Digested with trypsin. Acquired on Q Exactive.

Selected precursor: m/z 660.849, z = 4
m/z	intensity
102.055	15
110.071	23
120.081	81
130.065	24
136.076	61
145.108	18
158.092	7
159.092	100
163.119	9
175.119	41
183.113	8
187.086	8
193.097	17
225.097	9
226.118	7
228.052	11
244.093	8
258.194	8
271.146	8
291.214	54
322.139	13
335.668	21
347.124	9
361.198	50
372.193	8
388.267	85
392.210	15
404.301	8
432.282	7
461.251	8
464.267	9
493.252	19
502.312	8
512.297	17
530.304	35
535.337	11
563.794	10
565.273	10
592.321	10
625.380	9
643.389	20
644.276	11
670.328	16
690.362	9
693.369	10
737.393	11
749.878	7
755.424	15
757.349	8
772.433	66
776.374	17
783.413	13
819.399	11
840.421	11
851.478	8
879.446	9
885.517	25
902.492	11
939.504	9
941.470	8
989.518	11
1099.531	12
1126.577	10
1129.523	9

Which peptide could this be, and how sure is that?
(+144.10)-LAGGSLELWAGSVEHSFGYFPK(+144.10) - very high, 99%

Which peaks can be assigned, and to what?
immonium E 102.055; immonium H 110.071; immonium F 120.081; immonium Y 136.076; cleaved tag 145.108; immonium W 159.092; internal HS 225.097; b1 258.194; y1 291.214; y2 388.267; a5 502.312; b5-H2O 512.297; b5 530.304; y3 535.337; y8++ 563.794; b6-H2O 625.380; b6 643.389; y12++ 749.878; y5 755.424; b7 772.433; b8 885.517; y6 902.492; y7 989.518; y8 1126.577

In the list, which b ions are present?
b1, b5, b6, b7 and b8.

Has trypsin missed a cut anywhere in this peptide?
No site was missed.

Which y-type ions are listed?
y1, y2, y3, y5, y6, y7, y8 and y12.

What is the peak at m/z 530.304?
m/z: 530.304 | Ion: b5 | Description: the first 5 residues (LAGGS), charge 1+